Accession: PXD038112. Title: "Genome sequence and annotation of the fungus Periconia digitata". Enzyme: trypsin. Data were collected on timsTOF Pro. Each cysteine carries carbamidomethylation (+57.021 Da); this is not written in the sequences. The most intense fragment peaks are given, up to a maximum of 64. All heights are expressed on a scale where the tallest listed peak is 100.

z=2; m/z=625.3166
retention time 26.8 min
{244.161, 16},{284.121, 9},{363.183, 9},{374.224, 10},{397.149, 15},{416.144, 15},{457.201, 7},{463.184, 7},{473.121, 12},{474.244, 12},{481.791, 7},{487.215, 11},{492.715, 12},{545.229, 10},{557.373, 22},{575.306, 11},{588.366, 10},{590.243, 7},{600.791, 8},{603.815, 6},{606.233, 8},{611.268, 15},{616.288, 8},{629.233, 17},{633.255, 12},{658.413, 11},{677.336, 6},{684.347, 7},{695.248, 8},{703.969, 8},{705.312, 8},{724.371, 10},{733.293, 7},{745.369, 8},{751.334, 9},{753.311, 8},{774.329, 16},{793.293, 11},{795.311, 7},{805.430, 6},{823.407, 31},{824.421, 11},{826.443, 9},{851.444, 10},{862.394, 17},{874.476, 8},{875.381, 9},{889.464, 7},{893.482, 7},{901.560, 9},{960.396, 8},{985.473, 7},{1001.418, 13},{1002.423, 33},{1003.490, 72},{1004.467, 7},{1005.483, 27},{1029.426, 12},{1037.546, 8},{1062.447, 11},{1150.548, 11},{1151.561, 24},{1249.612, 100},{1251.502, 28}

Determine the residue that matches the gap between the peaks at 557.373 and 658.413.
A difference of 101.040 is observed; it matches threonine (T), residue mass 101.048.

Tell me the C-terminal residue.
K = lysine.

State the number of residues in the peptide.
11 residues long.

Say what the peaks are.
244.16: y2 +PK
557.37: y5 +TVI
658.41: y6 +T
1003.49: y9 +DDD
1150.55: y10 +F
985.47: y9-H2O
875.38: b8-H2O

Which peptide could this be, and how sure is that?
VFDDDTTVIPK (prob. 99%)

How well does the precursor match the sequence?
Calc. m/z 625.3192, error -4.1 ppm.

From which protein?
Palmitoyl-protein thioesterase 1 (PDIGIT_LOCUS4275, A0A9W4XSK2), residues 224 to 234.